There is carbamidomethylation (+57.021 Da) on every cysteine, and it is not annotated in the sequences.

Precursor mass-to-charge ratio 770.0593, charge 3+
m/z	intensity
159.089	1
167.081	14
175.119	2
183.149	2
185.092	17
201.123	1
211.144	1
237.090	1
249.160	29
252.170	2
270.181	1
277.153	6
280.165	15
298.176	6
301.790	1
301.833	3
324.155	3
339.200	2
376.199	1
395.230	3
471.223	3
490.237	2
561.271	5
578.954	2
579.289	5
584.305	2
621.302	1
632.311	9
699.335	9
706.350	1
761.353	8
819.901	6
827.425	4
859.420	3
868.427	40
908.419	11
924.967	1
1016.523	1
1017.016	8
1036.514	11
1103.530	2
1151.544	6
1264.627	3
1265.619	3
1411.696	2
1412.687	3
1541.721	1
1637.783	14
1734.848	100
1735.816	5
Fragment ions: [(167.081, "int. PS-H2O"), (175.119, "y1"), (183.149, "int. IP-CO"), (185.092, "int. PS"), (201.123, "int. SI"), (211.144, "int. IP"), (249.160, "a2"), (277.153, "b2"), (280.165, "int. IPS-H2O"), (298.176, "int. IPS"), (324.155, "int. PPE"), (376.199, "y4"), (395.230, "int. PSIP"), (471.223, "int. PPEF"), (490.237, "y5"), (561.271, "y6"), (584.305, "int. PPEFL"), (632.311, "y7"), (699.335, "int. PPEFLD"), (706.350, "y13^2"), (761.353, "y8"), (859.420, "y16-NH3^2"), (908.419, "y9"), (1016.523, "y19^2"), (1036.514, "y10"), (1151.544, "y11"), (1264.627, "y12"), (1411.696, "y13"), (1637.783, "y15"), (1734.848, "y16")]
Sequences that fit:
* YIPSIPPEFLDKFEAANSGGR: very high, 99%
Molecular formula: C106H158N26O32 | Precursor mass error: +1.1 ppm | Intensity explained: 76% | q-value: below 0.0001 | Protein: Dilute domain-containing protein (SMACR_02498, A0A8S8ZHZ0) | Position in protein: 812-832 | Measured neutral mass: 2307.156 Da | Residues the ladder does not order: Y1-I2, P3-I5, P7-E8, S18-G20

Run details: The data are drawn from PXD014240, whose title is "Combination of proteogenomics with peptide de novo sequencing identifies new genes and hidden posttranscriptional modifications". The sample under study is from Sordaria macrospora. Sample details: strain: R19027 (wild type); genotype: wild type; genome: PRJNA391581; material: mycelium; time: 7 days; medium: BMM liquid medium; method: trypsin digestion, pH 8. The proteins had been digested by trypsin.